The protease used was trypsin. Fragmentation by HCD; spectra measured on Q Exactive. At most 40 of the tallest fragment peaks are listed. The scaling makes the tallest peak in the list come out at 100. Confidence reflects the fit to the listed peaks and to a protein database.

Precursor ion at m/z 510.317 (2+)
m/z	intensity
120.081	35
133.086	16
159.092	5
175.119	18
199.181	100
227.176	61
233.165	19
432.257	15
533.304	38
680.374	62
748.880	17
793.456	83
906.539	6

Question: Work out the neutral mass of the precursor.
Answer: Result 1018.619 Da; calc: (m/z − 1.00728) × 2.

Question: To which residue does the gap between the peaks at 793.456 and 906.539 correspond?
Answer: The gap equals 113.083 and corresponds to leucine or isoleucine (L/I), which has a residue mass of 113.084.

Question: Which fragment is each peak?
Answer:
175.119 y1
432.257 y4
533.304 y5
680.374 y6
793.456 y7
906.539 y8
227.176 b2
199.181 a2
120.081 imm(F)

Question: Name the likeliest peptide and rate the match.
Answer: LLLFTGVTR (99%)

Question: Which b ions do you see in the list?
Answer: b2.